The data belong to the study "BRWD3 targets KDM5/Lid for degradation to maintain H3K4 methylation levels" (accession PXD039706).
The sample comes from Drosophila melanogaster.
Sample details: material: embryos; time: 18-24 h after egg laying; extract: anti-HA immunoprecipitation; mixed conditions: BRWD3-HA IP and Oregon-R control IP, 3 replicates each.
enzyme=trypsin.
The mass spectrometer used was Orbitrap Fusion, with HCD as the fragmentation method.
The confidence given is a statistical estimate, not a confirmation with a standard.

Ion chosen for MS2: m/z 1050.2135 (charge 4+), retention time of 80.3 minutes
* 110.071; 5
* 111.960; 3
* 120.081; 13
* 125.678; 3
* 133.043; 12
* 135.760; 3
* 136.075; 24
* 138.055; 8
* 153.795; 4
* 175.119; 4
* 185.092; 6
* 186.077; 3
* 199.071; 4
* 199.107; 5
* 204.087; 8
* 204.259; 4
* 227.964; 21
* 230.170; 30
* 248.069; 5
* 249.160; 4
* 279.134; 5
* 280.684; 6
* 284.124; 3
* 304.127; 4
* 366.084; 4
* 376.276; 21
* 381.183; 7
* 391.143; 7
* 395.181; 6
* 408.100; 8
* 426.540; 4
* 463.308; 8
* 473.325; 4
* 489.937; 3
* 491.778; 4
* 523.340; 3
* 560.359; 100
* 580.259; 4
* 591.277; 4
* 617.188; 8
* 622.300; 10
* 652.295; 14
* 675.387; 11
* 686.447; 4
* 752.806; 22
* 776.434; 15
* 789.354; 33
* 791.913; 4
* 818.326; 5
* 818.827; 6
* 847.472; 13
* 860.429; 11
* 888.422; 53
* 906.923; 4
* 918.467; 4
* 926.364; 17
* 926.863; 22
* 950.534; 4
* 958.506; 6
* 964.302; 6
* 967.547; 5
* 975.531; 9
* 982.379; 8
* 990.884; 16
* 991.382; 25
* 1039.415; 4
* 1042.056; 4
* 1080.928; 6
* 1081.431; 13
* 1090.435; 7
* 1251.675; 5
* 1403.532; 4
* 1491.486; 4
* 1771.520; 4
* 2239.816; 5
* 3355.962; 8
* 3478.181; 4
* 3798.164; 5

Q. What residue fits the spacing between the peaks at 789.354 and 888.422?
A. The observed gap, 99.068, agrees with the residue mass of valine (V), 99.068.

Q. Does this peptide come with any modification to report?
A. Yes. Modification(s): a TMT 6/10/11-plex tag on the N-terminus, carbamidomethylation on C2, carbamidomethylation on C8, carbamidomethylation on C18, carbamidomethylation on C20 and a TMT 6/10/11-plex tag on K31.

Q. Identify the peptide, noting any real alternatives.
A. (tmt)-FC(cam)DHVPDC(cam)EDMTDEPTIC(cam)SC(cam)FTYLQATDPSK(tmt) (confident)

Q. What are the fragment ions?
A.
376.276  y1
463.308  y2
560.359  y3
280.684  y3 2+
675.387  y4
776.434  y5
847.472  y6
975.531  y7
1251.675  y9
652.295  b3
789.354  b4
395.181  b4 2+
888.422  b5
752.806  b10 2+
818.326  b11 2+
926.364  b13 2+
990.884  b14 2+
1039.415  b15 2+
958.506  y7-NH3
1080.928  b16-H2O 2+
860.429  a5
185.092  internal-PS
199.107  internal-PT
248.069  internal-C(cam)S
408.100  internal-C(cam)SC(cam)
617.188  internal-PDC(cam)ED
110.071  H immonium
120.081  F immonium
133.043  C(cam) immonium
136.075  Y immonium
230.170  cleaved tag
818.827  b11 2+ iso1
926.863  b13 2+ iso1
991.382  b14 2+ iso1
1081.431  b16-H2O 2+ iso1

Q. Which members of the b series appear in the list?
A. b3, b4, b5, b10, b11, b13, b14 and b15.

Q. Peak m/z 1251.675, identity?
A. The m/z 1251.675 peak is y9, meaning the last 9 residues (YLQATDPSK), charge 1+.

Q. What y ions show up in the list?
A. y1, y2, y3, y4, y5, y6, y7 and y9.